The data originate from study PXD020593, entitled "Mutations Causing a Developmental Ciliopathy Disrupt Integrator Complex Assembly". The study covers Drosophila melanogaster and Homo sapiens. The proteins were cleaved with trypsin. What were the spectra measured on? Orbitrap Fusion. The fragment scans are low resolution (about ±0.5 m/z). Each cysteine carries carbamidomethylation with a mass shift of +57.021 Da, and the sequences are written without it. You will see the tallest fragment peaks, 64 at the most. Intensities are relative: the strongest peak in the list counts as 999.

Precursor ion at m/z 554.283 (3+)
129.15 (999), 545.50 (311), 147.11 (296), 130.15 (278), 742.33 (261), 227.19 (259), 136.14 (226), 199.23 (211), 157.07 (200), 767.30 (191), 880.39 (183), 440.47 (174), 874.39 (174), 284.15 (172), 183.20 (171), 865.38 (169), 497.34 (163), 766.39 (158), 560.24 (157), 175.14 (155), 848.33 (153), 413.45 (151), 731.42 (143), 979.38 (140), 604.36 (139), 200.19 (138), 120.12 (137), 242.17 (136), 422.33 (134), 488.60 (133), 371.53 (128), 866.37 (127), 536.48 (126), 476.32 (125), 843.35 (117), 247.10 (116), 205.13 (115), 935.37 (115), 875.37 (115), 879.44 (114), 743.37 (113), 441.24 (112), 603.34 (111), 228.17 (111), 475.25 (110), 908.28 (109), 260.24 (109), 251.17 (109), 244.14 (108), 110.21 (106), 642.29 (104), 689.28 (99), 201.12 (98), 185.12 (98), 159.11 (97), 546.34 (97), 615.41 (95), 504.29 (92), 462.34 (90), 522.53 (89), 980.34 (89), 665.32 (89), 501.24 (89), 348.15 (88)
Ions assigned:
y1	147.11
y2	284.15
y4	560.24
y5	689.28
y7	935.37
y12++	731.42
b5	497.34
y1-H2O	129.15
imm H	110.21
imm Y	136.14
ID: KAPLSTQDMEYLHK (very high, 99%)
Modified residues: none
Molecular formula: C73H117N19O23S
Bonds covered: 7 of 13
Observed mass: 1659.827 Da